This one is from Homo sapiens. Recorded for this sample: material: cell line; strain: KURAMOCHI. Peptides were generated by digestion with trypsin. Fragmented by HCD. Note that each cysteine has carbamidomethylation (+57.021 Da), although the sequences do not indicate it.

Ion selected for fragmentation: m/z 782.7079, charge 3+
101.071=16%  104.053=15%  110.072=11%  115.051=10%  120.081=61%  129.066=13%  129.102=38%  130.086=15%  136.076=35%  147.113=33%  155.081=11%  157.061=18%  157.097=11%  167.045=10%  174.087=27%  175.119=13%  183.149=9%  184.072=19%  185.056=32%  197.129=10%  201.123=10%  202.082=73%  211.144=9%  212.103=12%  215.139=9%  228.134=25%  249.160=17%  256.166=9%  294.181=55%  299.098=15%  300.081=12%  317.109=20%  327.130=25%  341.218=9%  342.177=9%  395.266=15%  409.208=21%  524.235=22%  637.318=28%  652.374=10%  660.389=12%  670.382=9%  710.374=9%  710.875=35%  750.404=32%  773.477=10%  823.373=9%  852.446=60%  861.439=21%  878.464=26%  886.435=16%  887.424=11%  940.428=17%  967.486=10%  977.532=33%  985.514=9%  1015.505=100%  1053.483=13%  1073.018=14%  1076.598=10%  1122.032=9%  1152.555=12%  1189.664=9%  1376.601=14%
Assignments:
- y17 2+, 1015.505
- b2, 202.082
- immonium F, 120.081
- y14 2+, 852.446
- y2, 294.181
- y1-H2O, 129.102
- y1, 147.113
- y8, 977.532
- y6, 750.404
- b2-NH3, 185.056
- y5, 637.318
- a2, 174.087
- y7, 878.464
- internal-DPN, 327.130
- internal-VQ, 228.134
- y4, 524.235
- y7-NH3, 861.439
- y3, 409.208
- b3, 317.109
- b2-H2O, 184.072
- immonium Q, 101.071
- y1-NH3, 130.086
- immonium M, 104.053
- b3-H2O, 299.098
- y18 2+, 1073.018
- internal-PN, 212.103
- b3-NH3, 300.081
- y9, 1076.598
- internal-VQL, 341.218
Leading candidate: NSDPNDPNREMVVQLLDDFK
Certainty: confident, 99%
Runners-up: none found
Formula: C99H156N28O36S; Calculated mass: 2345.0958 Da; Explained intensity: 66%; Source protein: SRSF protein kinase 1 (SRPK1, Q96SB4); Taxon: Homo sapiens; Precursor neutral mass: 2345.102 Da; Order not fixed by the main ion series: N1-S2, P4-D6, P7-M11